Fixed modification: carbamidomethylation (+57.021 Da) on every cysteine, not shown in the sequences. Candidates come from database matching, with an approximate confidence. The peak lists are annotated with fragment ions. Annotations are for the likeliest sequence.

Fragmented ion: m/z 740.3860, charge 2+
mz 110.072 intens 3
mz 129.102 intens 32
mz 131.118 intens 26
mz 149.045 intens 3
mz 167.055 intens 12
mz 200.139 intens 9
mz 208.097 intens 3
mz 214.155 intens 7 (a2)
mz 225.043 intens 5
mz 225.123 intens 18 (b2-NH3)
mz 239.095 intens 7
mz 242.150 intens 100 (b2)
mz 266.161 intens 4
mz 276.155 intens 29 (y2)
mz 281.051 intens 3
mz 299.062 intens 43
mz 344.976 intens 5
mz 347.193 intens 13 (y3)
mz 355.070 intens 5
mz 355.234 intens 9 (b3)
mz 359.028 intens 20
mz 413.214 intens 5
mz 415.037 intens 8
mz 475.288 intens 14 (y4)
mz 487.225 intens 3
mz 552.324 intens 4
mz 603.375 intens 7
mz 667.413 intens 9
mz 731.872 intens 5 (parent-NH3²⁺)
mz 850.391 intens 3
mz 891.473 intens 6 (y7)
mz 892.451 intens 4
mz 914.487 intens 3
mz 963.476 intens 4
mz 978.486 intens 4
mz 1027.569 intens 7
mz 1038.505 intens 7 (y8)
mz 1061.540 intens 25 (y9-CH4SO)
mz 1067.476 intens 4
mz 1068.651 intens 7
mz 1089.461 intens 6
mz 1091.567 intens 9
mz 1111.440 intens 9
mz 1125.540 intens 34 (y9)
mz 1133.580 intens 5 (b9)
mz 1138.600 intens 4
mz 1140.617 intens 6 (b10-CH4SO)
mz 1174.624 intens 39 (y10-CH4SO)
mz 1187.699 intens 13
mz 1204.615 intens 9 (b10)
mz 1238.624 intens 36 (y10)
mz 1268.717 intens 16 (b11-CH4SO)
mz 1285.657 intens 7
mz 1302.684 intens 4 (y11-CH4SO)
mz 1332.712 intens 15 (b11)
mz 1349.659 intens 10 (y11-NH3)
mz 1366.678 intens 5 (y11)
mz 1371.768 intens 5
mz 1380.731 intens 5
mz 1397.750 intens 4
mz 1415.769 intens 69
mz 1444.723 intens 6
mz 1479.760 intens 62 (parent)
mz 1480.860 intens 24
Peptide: LQISM[Oxidation]CQKKAKE (secure, 99%)
Molecular formula: C61H110N18O20S2
Theoretical neutral mass: 1478.7585 Da
Mass error: -0.7 ppm
Intensity explained: 53%
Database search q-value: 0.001

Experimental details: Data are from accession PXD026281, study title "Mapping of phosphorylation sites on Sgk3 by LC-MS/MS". The sample was obtained from Homo sapiens. The study maps phosphorylation sites on recombinant human Sgk3 kinase purified from two expression hosts, insect Sf9 cells and human HEK 293T cells, to check stimulation loop, turn motif and hydrophobic motif phosphorylation. Each purified protein was digested with GluC and analysed by LC-MS/MS. The sample: strain: HEK 293T cells (expression host); material: purified recombinant Sgk3 protein; extract: GluC digest. The enzyme used for digestion was Glu-C. MS used: Q Exactive. Processing: isotope clusters collapsed and converted to charge 1; other peaks left as measured.